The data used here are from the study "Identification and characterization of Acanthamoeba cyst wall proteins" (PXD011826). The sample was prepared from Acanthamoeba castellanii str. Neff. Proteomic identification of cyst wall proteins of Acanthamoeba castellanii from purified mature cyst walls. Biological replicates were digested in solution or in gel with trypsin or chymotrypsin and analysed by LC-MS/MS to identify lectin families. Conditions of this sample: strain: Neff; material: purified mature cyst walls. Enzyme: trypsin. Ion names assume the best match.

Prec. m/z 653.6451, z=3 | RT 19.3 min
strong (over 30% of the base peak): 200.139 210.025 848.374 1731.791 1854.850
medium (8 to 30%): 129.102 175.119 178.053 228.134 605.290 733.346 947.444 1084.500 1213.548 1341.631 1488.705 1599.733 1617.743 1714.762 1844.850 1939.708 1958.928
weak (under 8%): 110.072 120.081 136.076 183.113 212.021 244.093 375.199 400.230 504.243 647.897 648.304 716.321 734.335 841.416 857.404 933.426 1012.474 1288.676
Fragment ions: 175.119 y1 | 375.199 y3 | 504.243 y4 | 605.290 y5 | 733.346 y6 | 848.374 y7 | 947.444 y8 | 1084.500 y9 | 1213.548 y10 | 1341.631 y11 | 1488.705 y12 | 1617.743 y13 | 1731.791 y14 | 228.134 b2 | 1012.474 b8 | 716.321 y6-NH3 | 1599.733 y13-H2O | 1714.762 y14-NH3 | 857.404 b7-H2O | 200.139 a2 | 1958.928 p | 244.093 internal NE | 110.072 imm. H | 120.081 imm. F
Best match: NLNEFKEHVDQTEAER - near certain, 99%
Formula: C82H127N25O31
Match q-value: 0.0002
Protein: Chaperone protein DnaK, putative (ACA1_058850, L8GVG9)
Species: Acanthamoeba castellanii
Observed mass: 1957.913 Da